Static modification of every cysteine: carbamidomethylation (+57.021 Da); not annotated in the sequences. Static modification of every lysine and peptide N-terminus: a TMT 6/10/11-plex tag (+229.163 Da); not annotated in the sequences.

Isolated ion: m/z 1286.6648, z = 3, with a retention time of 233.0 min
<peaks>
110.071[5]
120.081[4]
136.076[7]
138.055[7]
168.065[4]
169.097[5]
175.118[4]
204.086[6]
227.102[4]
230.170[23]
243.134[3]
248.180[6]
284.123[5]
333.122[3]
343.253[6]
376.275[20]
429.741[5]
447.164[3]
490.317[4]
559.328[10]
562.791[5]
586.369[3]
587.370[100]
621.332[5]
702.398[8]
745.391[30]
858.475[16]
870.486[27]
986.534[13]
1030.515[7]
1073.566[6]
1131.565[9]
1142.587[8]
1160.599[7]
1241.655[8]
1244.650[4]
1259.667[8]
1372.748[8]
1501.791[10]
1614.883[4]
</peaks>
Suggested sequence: ITDADIQSSVLEIM[+15.9949]GQNVSTTYITCPADPNK via the M+2 peak
Estimated confidence: more likely than not, 80%
Alternatives: ITDADIQSSVLEIM[+15.9949]GQN[+0.9840]VSTTYITCPADPNK via the M+1 peak (less likely, 5%)
Deamidation and a 13C precursor both add about 1 Da.
Measured neutral mass: 3856.973 Da (M+2 peak)
Ions assigned under the best match: y_1 376.275, y_2 490.317, y_3 587.370, y_4 702.398, y_6 870.486, y_7 1030.515, y_8 1131.565, y_9 1244.650, b_1 343.253, b_3 559.328, b_5 745.391, b_6 858.475, b_7 986.534, b_8 1073.566, b_9 1160.599, b_10 1259.667, b_11 1372.748, b_12 1501.791, b_13 1614.883, b_9-H2O 1142.587, b_10-H2O 1241.655, PA internal 169.097, LE internal 243.134, PAD internal 284.123, M[+15.9949]GQ internal 333.122, M[+15.9949]GQN internal 447.164, Imm-Y 136.076, whole tag 230.170

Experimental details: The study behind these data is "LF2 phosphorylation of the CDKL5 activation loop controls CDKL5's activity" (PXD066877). The sample was sourced from Chlamydomonas reinhardtii. Conditions of this sample: method: TMT 6-plex, Q Exactive Plus. The peptides result from digestion with trypsin. Fragmentation method: HCD.